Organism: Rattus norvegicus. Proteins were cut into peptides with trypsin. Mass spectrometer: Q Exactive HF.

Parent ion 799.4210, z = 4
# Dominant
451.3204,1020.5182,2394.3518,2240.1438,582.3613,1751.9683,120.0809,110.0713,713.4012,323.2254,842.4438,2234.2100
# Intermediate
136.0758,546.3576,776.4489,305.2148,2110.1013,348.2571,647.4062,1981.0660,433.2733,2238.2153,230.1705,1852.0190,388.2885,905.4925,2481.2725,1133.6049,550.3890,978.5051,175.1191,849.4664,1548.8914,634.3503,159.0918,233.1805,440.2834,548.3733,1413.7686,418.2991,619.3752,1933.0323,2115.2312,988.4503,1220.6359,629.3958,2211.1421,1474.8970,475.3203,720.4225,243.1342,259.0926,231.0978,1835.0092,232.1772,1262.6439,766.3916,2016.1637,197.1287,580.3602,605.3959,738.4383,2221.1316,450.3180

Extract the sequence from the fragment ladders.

The precursor has m/z 799.4210 and charge 4+, which gives a neutral mass of 3193.655 Da.

y ions: C-terminus first, starting mass water plus a proton (19.018):
y1 451.3204: +432.3026 = K(+304.21)
y2 582.3613: +131.0409 = M
y3 713.4012: +131.0399 = M
y4 842.4438: +129.0426 = E
y? 1933.0323: +1090.5885 = a stretch of undetermined residues
What is left from the last y ion to MH+: 1261.63 = a stretch of undetermined residues

b ions: N-terminus first, starting mass one proton (1.007):
b1 433.2733: +432.2660 = Q with the terminal +304.21
b2 546.3576: +113.0843 = L/I
b3 647.4062: +101.0486 = T
b4 776.4489: +129.0427 = E
b5 905.4925: +129.0436 = E
b6 1020.5182: +115.0257 = D
b7 1133.6049: +113.0867 = L/I
b8 1262.6439: +129.0390 = E
b10 1751.9683: +489.3244 = tentatively G + K(+304.21), order unknown
b? 2240.1438: +488.1755 = a stretch of undetermined residues

b 2240.1438 plus y 842.4438 differs from the neutral mass plus two protons by 113.08 = L/I

That gives (+304.21)-QLTEEDLE<gap 489.3244><gap 488.1755>LEMMK(+304.21); these steps do not settle the rest. L stands for leucine or isoleucine, which have the same mass.

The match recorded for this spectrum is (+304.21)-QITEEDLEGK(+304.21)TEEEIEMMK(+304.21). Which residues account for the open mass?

GK(+304.21) accounts for the 489.3244 gap (calc. 489.324).
TEEE accounts for the 488.1755 gap (calc. 488.175).
The peptide's calculated mass is 3193.656 Da.

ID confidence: very high, 99%
Labelled peaks:
231.0978: int TE
243.1342: int LE
259.0926: int EE
305.2148: cleaved tag
433.2733: b1
451.3204: y1
546.3576: b2
582.3613: y2
619.3752: int EGK(+304.21)
629.3958: b3-H2O
647.4062: b3
713.4012: y3
720.4225: int EGK(+304.21)T
776.4489: b4
842.4438: y4
905.4925: b5
1020.5182: b6
1133.6049: b7
1262.6439: b8
1751.9683: b10
1835.0092: b11-H2O
1933.0323: y11
2240.1438: b14